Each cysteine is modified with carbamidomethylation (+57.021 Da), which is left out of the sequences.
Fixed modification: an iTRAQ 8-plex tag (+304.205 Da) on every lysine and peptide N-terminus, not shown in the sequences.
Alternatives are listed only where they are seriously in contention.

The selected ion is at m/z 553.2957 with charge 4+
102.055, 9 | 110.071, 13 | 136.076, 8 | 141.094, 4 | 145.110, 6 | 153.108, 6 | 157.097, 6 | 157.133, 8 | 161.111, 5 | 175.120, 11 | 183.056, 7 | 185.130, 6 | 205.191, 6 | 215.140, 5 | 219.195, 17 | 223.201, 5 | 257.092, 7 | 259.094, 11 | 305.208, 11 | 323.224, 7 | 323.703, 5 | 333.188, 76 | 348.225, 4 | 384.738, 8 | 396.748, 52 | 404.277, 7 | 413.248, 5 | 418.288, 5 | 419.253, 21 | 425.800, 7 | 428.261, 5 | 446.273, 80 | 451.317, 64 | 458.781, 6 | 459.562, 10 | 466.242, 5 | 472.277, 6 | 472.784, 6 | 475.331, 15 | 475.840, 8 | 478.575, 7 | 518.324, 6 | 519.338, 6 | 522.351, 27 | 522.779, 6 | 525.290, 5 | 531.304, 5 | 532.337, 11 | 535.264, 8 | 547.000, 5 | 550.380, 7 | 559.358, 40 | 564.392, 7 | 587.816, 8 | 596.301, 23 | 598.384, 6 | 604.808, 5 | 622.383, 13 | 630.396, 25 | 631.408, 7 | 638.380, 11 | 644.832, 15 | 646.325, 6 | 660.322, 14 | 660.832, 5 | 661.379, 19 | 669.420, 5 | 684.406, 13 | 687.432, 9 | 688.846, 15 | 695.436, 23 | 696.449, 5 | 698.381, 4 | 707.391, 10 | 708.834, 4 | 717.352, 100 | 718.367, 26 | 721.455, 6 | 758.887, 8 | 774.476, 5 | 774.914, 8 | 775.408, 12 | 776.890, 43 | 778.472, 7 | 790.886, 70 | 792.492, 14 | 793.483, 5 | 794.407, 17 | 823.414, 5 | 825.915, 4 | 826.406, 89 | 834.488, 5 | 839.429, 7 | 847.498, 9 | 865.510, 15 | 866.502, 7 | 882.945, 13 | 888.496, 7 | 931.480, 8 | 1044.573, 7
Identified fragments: y(1) at 175.120, y(3) at 333.188, y(4) at 446.273, y(5) at 559.358, y(6) at 630.396, y(8) at 834.488, b(4) at 707.391, b(5) at 794.407, b(6) at 931.480, b(6)²⁺ at 466.242, b(7) at 1044.573, b(7)²⁺ at 522.779, b(8)²⁺ at 596.301, b(9)²⁺ at 660.322, b(10)²⁺ at 688.846, b(11)²⁺ at 717.352, b(12)²⁺ at 790.886, b(13)²⁺ at 826.406, b(14)²⁺ at 882.945, y(4)-H2O at 428.261, b(11)-NH3²⁺ at 708.834, internal-AL-CO at 157.133, internal-AL at 185.130, H immonium at 110.071
Top candidate: SSLDSHLM(ox)QGGFALLGTR
Estimated confidence: 99%
Next best: none close
Mods: oxidation on M8
Chemical formula: C88[13C]7H156N27[15N]O30S
Calculated monoisotopic mass: 2209.1468 Da
Error: +3.1 ppm
Matched intensity: 45%
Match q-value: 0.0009
Protein: T-complex protein 1 subunit alpha (PTTT1_LOCUS53439, A0A8J9X7J5)
Position in protein: 200-217
Stretches of unproven order: S1-D4, G16-T17

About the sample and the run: Sample: Phaeodactylum tricornutum. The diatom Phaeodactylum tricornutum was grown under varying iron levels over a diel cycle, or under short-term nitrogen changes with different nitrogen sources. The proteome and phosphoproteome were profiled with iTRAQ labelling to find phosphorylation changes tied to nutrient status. Sample details: material: cells. The proteins were cleaved with trypsin. Instrument | LTQ Orbitrap Velos.